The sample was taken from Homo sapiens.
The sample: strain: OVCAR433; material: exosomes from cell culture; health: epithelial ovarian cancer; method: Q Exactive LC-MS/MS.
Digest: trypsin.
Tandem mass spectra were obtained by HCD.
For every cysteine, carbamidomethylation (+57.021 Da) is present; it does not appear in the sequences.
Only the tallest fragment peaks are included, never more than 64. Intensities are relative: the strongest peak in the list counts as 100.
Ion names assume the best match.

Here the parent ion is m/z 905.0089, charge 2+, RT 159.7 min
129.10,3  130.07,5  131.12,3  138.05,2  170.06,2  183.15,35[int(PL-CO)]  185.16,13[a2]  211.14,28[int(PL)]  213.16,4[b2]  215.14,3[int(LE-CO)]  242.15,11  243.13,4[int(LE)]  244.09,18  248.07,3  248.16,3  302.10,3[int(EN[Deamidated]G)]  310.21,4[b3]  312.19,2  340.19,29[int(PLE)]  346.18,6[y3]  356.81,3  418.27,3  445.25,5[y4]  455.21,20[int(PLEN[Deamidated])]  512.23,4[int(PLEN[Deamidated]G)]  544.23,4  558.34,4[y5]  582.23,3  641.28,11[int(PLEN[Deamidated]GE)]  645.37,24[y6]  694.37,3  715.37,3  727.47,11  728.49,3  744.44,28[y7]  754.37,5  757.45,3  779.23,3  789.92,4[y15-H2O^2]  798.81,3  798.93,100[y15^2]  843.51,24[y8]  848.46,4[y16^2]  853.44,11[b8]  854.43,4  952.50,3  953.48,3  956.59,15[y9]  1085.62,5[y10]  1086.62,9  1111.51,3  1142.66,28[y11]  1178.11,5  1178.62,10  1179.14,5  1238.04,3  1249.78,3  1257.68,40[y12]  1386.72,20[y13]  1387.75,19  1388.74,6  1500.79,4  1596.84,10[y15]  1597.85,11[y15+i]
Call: IVPLEN[Deamidated]GEIVVSLVNGR
Conf.: 99%
Other candidates: none close
Modifications: deamidation on N6 | Formula: C80H137N21O26 | Theoretical neutral mass: 1808.0044 Da | Cleavages seen: 14 of 16 | Protein match: Laminin subunit alpha-5 (LAMA5, O15230) | Residues: 222-238 | Taxon: Homo sapiens